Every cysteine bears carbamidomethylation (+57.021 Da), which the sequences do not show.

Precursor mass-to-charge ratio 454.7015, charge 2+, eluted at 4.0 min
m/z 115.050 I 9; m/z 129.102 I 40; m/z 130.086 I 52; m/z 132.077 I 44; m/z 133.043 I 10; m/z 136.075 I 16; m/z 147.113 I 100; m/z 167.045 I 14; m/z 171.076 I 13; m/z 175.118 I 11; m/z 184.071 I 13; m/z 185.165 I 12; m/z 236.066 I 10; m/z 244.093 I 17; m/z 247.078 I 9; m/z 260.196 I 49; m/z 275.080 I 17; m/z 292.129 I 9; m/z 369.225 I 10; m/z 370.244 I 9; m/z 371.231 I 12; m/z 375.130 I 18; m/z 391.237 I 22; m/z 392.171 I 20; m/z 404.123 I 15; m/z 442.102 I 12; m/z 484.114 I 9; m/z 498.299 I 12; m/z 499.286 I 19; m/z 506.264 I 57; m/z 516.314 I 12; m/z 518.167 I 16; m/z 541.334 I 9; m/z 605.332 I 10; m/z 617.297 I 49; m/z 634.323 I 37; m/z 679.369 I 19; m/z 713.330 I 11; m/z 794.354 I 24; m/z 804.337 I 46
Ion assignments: 147.11 is y1+ +K | 260.20 is y2+ +I | 391.24 is y3+ +M | 506.26 is y4+ +D | 634.32 is y5+ +Q | 794.35 is y6+ +C | 275.08 is b2+ +NC | 518.17 is b4+ +QD | 129.10 is y1-H2O+ | 130.09 is y1-NH3+ | 617.30 is y5-NH3+ | 244.09 is internal QD | 375.13 is internal QDM | 404.12 is internal CQD | 133.04 is immonium C(cam)
Proposed sequence: NCQDMIK (confidence 99%)
Mods: only the fixed ones | Theoretical neutral mass: 907.3892 Da | Intensity explained: 59% | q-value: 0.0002 | Observed mass: 907.388 Da

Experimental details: The protease used was trypsin. Instrument: Orbitrap Fusion Lumos.